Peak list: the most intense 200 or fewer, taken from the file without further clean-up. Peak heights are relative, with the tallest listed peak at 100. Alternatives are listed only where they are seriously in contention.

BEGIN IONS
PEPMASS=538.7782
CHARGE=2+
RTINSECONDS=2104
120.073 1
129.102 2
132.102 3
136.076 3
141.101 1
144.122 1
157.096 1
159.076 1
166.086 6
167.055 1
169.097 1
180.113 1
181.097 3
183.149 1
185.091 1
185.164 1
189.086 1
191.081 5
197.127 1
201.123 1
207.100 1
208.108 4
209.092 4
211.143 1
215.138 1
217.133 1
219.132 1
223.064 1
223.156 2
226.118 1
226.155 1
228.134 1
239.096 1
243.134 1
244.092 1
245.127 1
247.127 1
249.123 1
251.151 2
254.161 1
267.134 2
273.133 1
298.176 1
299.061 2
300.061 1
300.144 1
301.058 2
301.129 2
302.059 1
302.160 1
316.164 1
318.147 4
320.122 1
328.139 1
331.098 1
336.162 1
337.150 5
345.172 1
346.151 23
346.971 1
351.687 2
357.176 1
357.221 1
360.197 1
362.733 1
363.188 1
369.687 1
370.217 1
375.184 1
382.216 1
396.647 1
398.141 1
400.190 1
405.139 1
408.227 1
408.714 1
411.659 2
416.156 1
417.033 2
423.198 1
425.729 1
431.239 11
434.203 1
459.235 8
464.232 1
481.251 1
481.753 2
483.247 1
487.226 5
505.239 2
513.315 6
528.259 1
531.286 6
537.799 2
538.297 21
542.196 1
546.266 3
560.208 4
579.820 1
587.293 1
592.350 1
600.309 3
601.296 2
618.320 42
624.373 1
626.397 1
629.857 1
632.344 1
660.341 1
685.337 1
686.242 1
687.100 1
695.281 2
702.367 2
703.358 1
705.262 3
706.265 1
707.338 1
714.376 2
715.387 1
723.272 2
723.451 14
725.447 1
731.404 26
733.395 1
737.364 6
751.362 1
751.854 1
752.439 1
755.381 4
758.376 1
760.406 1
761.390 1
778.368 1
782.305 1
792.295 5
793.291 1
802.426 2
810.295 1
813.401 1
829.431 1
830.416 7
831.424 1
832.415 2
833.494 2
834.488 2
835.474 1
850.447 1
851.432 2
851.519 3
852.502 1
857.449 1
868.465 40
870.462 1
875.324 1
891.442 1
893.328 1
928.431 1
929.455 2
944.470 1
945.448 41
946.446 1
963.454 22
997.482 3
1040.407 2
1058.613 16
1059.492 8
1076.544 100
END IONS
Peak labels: 132.10 [y1] | 181.10 [a2] | 191.08 [b2-18] | 201.12 [int LS] | 209.09 [b2] | 223.16 [int HL-28] | 244.09 [int QD] | 247.13 [y2] | 251.15 [int HL] | 328.14 [b3-18] | 346.15 [b3] | 351.69 [b6^2] | 357.18 [y3-18] | 357.22 [int LSR] | 375.18 [y3] | 400.19 [int RQD] | 425.73 [y7-18^2] | 431.24 [a4] | 459.24 [b4] | 487.23 [int SRQD] | 528.26 [b5-18] | 531.29 [y4] | 546.27 [b5] | 600.31 [y5-18] | 601.30 [y5-17] | 618.32 [y5] | 685.34 [b6-17] | 702.37 [b6] | 714.38 [y6-17] | 731.40 [y6] | 802.43 [a7] | 813.40 [b7-17] | 830.42 [b7] | 831.42 [b7 M+1] | 850.45 [y7-18] | 851.43 [y7-17] | 868.47 [y7] | 928.43 [b8-17] | 945.45 [b8] | 946.45 [b8 M+1] | 1076.54 [prec]
Proposed sequence: (-17.03)-QPHLSRQDL - 0.99
Modified residues: cyclisation to pyroglutamate on the N-terminus
Molecular formula: C46H73N15O15
Explained intensity: 61%
Backbone bonds with an ion: 7 of 8
Observed mass: 1075.542 Da
Residues the ladder does not order: Q1-P2

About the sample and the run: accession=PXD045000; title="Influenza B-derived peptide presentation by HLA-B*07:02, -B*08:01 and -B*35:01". Species: Homo sapiens. Recorded for this sample: strain: C1R.B*07:02; material: B-lymphoblastoid cells; genotype: transfected with HLA-B*07:02; treatment: uninfected; extract: HLA class I peptides immunopurified with W6/32 antibody; fraction: pool 4. Keep in mind that nobody digested this sample with a protease before measuring it. Note that the instrument was Q Exactive.